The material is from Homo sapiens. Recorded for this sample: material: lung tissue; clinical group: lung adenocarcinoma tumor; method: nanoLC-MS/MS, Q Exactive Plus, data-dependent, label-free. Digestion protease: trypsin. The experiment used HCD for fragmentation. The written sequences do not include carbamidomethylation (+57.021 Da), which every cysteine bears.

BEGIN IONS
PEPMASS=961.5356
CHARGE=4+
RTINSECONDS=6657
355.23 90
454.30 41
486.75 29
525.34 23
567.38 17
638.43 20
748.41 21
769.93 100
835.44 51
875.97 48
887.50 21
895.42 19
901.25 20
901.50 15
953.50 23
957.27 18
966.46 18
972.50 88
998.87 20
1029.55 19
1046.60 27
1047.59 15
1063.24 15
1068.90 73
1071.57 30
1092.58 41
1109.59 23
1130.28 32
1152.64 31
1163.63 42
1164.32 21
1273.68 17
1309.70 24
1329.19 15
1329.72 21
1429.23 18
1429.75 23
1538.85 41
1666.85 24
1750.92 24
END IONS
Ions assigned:
y6	748.41
y7 +S	835.44
y8 +H	972.50
y8^2	486.75
y9 +V	1071.57
y14	1538.85
y14^2	769.93
y16 +PD	1750.92
y16^2	875.97
y19^2 +HGL	1029.55
y25^2	1329.19
y30^3	1068.90
y31^3 +A	1092.58
y32^3 +L	1130.28
b3 +LQL	355.23
b4 +V	454.30
b5 +L	567.38
b6 +A	638.43
b20^2	1046.60
b22^2 +PD	1152.64
Shortlist:
#1 LQLVLAPLHSLASQALEHGLPDPGSLLVHSFQQLGR selected as M+1: probable, 90%
PTMs: none
Molecular formula: C174H281N49O49
Cleavages seen: 12 of 35
Source protein: Epidermal growth factor-like protein 7 (EGFL7, Q9UHF1)
Location: 214-249
Protein's organism: Homo sapiens
Neutral mass: 3842.113 Da (M+1 peak)
Stretches of unproven order: L1-L3, P7-L11, A12-E17, H18-L20, P21-D22, P23-L27, F31-R36